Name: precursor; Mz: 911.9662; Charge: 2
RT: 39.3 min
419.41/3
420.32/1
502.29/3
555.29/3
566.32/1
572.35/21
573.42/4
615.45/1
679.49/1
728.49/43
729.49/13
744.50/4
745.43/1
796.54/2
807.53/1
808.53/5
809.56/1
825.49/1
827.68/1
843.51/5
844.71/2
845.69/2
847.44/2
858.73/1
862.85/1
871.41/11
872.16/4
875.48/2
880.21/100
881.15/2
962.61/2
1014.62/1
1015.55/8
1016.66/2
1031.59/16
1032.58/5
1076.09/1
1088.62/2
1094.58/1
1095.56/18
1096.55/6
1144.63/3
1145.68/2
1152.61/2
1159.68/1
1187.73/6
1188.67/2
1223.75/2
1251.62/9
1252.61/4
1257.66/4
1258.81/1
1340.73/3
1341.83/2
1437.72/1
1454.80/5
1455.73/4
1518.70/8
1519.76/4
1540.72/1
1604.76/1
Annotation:
  572.35 y5
  728.49 y7
  843.51 y8
  1015.55 y10
  1144.63 y11
  1257.66 y12
  419.41 b1
  808.53 b4
  1095.56 b7
  1152.61 b8
  1251.62 b9
  555.29 y5-NH3
  420.32 b1+i
  573.42 y5+i
  729.49 y7+i
  809.56 b4+i
  844.71 y8+i
  1016.66 y10+i
  1096.55 b7+i
  1145.68 y11+i
  1252.61 b9+i
  1258.81 y12+i
Matches:
#1 (+304.21)-NM(+15.99)LETADGVPVNSR 0.99
Cleavages seen: 8 of 13 | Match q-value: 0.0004 | Protein match: Disco-interacting protein 2 homolog A (Dip2a, F1LZ43) | Protein positions: 245-258 | Measured neutral mass: 1821.918 Da

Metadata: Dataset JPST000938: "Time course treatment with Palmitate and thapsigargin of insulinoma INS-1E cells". Organism(s): Rattus rattus. Recorded for this sample: material: INS-1E insulinoma cells; strain: INS-1E. Enzymatic digestion was performed using trypsin. Instrument used: LTQ Orbitrap Velos. Fragmentation used: CID. The fragment scans are low resolution (about ±0.5 m/z).